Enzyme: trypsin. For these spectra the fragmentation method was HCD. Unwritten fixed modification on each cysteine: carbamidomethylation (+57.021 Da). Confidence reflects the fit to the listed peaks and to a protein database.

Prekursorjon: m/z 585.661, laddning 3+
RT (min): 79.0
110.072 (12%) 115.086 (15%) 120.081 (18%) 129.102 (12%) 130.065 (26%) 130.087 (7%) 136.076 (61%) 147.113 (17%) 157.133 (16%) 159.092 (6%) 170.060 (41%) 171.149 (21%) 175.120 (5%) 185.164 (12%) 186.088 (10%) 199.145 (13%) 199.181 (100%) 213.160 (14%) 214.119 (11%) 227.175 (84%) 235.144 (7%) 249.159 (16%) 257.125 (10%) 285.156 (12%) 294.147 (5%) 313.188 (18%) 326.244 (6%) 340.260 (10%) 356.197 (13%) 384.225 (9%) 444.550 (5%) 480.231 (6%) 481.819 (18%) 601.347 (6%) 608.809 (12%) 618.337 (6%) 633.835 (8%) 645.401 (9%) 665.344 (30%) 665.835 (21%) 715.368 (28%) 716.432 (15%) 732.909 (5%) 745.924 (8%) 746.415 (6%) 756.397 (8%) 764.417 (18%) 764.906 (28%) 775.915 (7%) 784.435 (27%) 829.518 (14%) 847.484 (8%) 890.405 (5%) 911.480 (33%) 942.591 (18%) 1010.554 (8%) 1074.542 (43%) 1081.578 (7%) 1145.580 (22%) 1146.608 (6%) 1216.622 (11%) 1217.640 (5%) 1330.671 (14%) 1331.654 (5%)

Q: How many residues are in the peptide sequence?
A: Peptide length = 15 residues.

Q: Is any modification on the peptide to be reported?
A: Yes, list oxidation on M14.

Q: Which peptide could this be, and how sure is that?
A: ILVVNAAYFVGKWM(+15.99)K 99%

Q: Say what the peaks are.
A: F immonium at 120.081, y1-H2O at 129.102, y1-NH3 at 130.087, Y immonium at 136.076, y1 at 147.113, W immonium at 159.092, int. VV-CO at 171.149, int. LV-CO at 185.164, int. NA at 186.088, int. VV at 199.145, a2 at 199.181, int. LV at 213.160, int. VN at 214.119, b2 at 227.175, int. NAA at 257.125, int. VNA at 285.156, y2 at 294.147, int. VVN at 313.188, b3 at 326.244, int. VVNA at 384.225, y3 at 480.231, y5-CH4SO at 601.347, y10++ at 608.809, y11-CH4SO++ at 633.835, y5 at 665.344, y11++ at 665.835, y12++ at 715.368, y13-NH3++ at 756.397, y6 at 764.417, y13++ at 764.906, y7-CH4SO at 847.484, y7 at 911.480, y8 at 1074.542, y9-CH4SO at 1081.578, y9 at 1145.580, y10 at 1216.622, y11 at 1330.671